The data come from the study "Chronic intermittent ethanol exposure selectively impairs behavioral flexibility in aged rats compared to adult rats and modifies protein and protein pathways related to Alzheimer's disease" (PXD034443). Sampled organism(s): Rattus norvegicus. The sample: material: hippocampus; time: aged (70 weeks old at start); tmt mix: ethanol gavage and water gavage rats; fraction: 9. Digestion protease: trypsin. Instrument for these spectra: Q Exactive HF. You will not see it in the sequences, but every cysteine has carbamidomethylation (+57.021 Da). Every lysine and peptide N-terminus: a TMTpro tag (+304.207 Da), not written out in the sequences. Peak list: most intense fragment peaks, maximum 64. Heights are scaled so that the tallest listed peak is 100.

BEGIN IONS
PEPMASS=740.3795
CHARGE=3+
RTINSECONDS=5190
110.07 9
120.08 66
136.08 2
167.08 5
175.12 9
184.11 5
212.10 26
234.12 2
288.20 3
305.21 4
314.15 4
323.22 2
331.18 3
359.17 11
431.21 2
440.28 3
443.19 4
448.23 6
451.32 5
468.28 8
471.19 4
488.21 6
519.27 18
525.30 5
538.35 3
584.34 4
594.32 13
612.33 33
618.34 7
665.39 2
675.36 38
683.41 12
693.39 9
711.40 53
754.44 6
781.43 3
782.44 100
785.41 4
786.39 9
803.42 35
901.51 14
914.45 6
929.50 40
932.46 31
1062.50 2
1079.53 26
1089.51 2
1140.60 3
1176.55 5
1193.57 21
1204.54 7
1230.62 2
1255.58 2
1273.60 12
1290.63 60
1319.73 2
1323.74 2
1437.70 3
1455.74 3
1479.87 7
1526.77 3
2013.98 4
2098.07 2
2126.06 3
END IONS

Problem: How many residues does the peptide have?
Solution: Length: 17 residues.

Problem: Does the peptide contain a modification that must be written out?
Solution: No, there is none to report.

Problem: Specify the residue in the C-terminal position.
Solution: R = arginine.

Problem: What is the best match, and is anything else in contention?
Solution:
  YGSVAFPNFEQGVACLR: very strong

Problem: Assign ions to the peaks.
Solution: {"y(1)": 175.12, "y(2)": 288.20, "y(3)": 448.23, "y(4)": 519.27, "y(5)": 618.34, "y(6)": 675.36, "y(7)": 803.42, "y(8)": 932.46, "y(9)": 1079.53, "y(10)": 1193.57, "y(11)": 1290.63, "y(12)": 1437.70, "b(1)": 468.28, "b(2)": 525.30, "b(3)": 612.33, "b(4)": 711.40, "b(5)": 782.44, "b(6)": 929.50, "b(8)": 1140.60, "y(3)-NH3": 431.21, "y(7)-NH3": 786.39, "y(8)-H2O": 914.45, "y(9)-NH3": 1062.50, "y(10)-NH3": 1176.55, "y(11)-NH3": 1273.60, "b(3)-H2O": 594.32, "b(4)-H2O": 693.39, "b(11)-H2O": 1526.77, "a(1)": 440.28, "a(3)": 584.34, "a(4)": 683.41, "a(5)": 754.44, "a(6)": 901.51, "internal-PN-CO": 184.11, "internal-PN": 212.10, "internal-FPN": 359.17, "internal-PNFE": 488.21, "immonium F": 120.08, "immonium Y": 136.08, "tag ion": 305.21}

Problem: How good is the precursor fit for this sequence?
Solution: Computed m/z 740.3795, giving 0.0 ppm error.

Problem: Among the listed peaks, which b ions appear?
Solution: b1, b2, b3, b4, b5, b6 and b8.

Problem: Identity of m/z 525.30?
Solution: That peak, m/z 525.30, is b(2): the first 2 residues (YG), charge 1+.